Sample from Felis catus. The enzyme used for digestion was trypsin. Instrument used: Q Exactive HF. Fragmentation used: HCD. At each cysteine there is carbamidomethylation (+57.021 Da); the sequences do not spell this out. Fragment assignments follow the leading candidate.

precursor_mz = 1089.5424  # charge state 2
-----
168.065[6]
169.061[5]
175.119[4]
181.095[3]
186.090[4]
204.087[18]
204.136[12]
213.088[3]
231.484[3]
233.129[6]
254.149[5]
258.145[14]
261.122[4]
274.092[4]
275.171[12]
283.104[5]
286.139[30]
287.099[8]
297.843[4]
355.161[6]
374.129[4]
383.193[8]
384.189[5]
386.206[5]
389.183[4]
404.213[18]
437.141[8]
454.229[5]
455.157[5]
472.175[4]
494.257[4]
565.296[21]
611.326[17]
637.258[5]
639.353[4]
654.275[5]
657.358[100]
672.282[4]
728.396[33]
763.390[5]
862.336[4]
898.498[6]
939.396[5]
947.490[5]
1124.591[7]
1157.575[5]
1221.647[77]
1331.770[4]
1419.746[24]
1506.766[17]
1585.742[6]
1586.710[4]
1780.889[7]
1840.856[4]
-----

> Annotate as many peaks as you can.
204.136  y2 +GK
275.171  y3 +A
404.213  y4 +E
657.358  y7 +PGV
728.396  y8 +A
898.498  y10 +GL
1124.591  y12 +PE
1221.647  y13 +P
611.326  y13^2
1419.746  y15 +PT
1506.766  y16 +S
186.090  b2 +GQ
472.175  b6
672.282  b8 +SI
258.145  y3-NH3
386.206  y4-H2O
639.353  y7-H2O
169.061  b2-NH3
283.104  b4-NH3
455.157  b6-NH3
654.275  b8-H2O
254.149  int PGV
286.139  int SPT
287.099  int GGGD
383.193  int SPTP
454.229  int PGVEA
494.257  int PPEGL
565.296  int PPEGLA

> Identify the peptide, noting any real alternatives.
GQGGGDSISPTPPEGLAPGVEAGK
How sure: 99%

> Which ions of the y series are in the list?
y2, y3, y4, y7, y8, y10, y12, y13, y15 and y16.

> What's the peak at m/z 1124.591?
You are looking at y12 at m/z 1124.591, which corresponds to the last 12 residues (PEGLAPGVEAGK), charge 1+.